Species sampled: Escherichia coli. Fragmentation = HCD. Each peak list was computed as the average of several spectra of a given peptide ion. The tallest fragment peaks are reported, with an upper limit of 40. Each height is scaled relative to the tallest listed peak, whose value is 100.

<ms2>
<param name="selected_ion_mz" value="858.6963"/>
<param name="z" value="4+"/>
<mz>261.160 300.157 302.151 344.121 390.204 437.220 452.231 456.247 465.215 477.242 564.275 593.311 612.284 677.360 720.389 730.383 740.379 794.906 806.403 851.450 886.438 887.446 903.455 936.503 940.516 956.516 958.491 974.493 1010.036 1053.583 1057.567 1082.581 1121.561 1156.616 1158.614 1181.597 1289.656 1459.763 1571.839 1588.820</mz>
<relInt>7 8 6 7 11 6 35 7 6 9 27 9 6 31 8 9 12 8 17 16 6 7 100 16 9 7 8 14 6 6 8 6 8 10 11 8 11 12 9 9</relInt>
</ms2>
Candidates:
- VEAGVIKDQLNQYLKPFGYFFAPELSTSNR	highly likely
Modified residues: none | Calculated mass: 3430.7561 Da | Backbone bonds with an ion: 12 of 29 | Species: Escherichia coli | Residues whose order the peaks leave open: V1-A3, G4-V5, I6-Q9, L10-L14, K15-Y19, T27-R30
Peak assignments:
300.157  b3
302.151  internal-PFG
452.231  y8(2+)
456.247  b5
465.215  internal-PFGY
477.242  y4
564.275  y5
612.284  internal-PFGYF
677.360  y6
806.403  y7
903.455  y8
940.516  b9
974.493  y9
1082.581  b19(2+)
1121.561  y10
1571.839  b14